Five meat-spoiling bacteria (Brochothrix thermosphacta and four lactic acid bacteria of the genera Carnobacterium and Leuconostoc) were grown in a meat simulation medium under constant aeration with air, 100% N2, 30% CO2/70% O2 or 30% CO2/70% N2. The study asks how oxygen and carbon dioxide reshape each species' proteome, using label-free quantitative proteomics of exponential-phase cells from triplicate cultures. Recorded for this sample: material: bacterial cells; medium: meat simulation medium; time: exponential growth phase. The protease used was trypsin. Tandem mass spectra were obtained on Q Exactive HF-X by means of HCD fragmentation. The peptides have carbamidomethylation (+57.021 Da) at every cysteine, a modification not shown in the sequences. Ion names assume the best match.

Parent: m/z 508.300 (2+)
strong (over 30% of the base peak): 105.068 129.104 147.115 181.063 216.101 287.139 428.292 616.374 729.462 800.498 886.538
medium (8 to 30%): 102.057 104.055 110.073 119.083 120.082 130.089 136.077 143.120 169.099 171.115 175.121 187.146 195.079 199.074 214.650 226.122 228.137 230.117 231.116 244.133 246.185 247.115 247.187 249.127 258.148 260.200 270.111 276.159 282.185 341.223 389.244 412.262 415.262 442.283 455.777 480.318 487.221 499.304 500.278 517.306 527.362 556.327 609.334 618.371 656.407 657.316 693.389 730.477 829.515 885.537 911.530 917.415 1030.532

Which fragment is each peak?
- imm E, 102.057
- y1-H2O, 129.104
- y1-NH3, 130.089
- y1, 147.115
- b2-NH3, 199.074
- b2, 216.101
- y2-H2O, 258.148
- b3-NH3, 270.111
- y2, 276.159
- b3, 287.139
- internal LVQ, 341.223
- y3, 389.244
- internal QALV, 412.262
- y8-H2O++, 455.777
- y4-NH3, 500.278
- y4, 517.306
- y5, 616.374
- y6, 729.462
- y7, 800.498
- y8-NH3, 911.530

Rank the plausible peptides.
* SQALVQLEK (prob. 99%)